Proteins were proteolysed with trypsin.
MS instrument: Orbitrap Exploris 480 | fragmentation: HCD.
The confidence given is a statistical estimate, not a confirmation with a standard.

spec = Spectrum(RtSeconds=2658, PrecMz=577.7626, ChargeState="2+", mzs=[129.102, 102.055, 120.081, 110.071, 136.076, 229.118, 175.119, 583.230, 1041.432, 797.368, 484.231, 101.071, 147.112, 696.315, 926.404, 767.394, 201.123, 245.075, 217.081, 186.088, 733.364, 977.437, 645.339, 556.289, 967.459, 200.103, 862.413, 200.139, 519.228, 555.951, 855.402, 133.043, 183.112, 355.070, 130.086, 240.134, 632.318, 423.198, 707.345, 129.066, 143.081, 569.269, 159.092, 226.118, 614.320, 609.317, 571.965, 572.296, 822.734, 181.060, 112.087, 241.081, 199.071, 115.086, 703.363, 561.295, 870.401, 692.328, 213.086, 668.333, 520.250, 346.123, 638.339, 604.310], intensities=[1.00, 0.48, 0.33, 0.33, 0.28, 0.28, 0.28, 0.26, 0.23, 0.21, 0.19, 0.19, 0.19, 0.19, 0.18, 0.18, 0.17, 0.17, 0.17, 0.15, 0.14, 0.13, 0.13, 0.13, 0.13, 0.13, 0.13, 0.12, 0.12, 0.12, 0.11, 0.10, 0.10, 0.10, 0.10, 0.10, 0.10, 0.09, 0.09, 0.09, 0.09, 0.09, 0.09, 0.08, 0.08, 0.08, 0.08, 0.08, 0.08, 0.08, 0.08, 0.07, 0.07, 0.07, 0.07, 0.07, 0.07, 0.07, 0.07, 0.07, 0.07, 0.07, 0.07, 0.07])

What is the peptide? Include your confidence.
1. IDETIC[Carbamidomethyl]TM[Oxidation]R: 0.99

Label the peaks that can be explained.
102.06 is imm. E, 112.09 is imm. R-NH3, 133.04 is imm. C(cam), 175.12 is y1, 201.12 is a2, 229.12 is b2, 346.12 is int. DET, 423.20 is y3, 572.30 is b5, 583.23 is y4, 632.32 is y5-CH4SO, 696.32 is y5, 733.36 is y6-CH4SO, 797.37 is y6, 926.40 is y7, 977.44 is y8-CH4SO, 1041.43 is y8

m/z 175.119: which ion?
At m/z 175.119: y1, corresponding to the last residue (R), charge 1+.

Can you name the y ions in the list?
y1, y3, y4, y5, y6, y7 and y8.

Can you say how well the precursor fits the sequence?
The expected m/z is 577.7626, making the error -0.1 ppm.

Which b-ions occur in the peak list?
b2 and b5.